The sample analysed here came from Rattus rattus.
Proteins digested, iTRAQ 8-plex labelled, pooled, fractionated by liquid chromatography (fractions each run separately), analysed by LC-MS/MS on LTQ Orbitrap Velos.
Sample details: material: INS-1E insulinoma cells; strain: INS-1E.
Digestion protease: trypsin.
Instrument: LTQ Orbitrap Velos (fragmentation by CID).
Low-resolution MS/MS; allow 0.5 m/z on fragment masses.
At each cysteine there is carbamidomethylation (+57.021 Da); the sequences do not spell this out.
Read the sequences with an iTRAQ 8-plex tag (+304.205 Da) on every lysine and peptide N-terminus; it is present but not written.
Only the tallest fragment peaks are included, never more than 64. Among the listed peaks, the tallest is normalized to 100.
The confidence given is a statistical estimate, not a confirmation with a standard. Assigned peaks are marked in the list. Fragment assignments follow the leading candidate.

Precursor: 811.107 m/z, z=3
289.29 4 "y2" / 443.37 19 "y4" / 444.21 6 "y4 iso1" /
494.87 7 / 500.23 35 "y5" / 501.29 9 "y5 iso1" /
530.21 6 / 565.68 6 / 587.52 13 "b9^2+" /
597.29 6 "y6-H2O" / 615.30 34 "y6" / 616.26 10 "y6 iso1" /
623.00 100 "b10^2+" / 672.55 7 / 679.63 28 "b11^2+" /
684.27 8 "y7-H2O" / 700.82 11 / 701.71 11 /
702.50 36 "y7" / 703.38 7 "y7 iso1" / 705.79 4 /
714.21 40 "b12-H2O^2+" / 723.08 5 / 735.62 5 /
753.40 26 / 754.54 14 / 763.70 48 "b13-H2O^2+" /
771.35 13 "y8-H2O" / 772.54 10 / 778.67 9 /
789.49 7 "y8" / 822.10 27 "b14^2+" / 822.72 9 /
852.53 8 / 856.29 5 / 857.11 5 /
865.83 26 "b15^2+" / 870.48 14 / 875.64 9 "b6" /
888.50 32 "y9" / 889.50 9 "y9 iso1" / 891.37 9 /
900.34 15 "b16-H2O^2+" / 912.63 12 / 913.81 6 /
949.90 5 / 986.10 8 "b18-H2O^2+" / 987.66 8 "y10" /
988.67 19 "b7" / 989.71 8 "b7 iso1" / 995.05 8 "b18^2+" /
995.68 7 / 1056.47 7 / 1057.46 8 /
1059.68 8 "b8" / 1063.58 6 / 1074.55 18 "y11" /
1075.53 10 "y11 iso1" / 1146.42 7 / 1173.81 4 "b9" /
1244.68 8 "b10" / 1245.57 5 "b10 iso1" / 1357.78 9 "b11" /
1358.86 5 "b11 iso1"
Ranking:
1. LSAVEAIANAISVVSSN[Deamidated]GPGNR - 0.95
Modifications: deamidation on N17; Elemental formula: C96[13C]7H175N30[15N]O36; Calculated mass: 2430.3021 Da; Share of listed intensity explained: 74%; Observed mass: 2430.299 Da